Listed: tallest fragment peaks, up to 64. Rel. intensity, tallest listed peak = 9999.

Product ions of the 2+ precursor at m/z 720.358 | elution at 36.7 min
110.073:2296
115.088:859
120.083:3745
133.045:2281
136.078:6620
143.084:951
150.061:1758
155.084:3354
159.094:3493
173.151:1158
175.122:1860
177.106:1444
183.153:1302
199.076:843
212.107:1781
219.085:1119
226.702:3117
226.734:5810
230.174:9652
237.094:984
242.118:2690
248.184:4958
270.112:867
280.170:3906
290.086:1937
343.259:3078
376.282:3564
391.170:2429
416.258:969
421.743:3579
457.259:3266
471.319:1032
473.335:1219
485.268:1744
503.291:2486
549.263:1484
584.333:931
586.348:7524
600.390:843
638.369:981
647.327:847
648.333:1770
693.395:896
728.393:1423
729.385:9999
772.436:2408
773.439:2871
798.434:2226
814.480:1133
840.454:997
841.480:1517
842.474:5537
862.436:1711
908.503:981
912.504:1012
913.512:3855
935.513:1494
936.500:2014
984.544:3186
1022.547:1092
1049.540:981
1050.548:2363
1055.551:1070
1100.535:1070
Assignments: 136.078 immonium Y; 150.061 y1; 159.094 immonium W; 219.085 y2-H2O; 230.174 intact tag; 237.094 y2; 242.118 internal PGS; 343.259 b1; 391.170 y4; 471.319 b2; 586.348 b3; 772.436 b4; 1049.540 b6
Peptide call: [+229.1629]-LQDWYNPGSM
P(correct): 0.99
Close rivals: none close
Modified residues: a TMT 6/10/11-plex tag on the N-terminus; Formula: C62[13C]4H95N14[15N]O19S; Matched intensity: 28%; Bonds covered: 7 of 9; Organism: Arabidopsis thaliana; Neutral mass: 1438.701 Da

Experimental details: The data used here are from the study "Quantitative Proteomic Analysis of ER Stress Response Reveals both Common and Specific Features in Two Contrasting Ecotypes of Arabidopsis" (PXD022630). The analysed material came from Arabidopsis thaliana. Recorded for this sample: material: whole seedlings. Proteins were digested with trypsin. Which instrument and fragmentation? Q Exactive and HCD.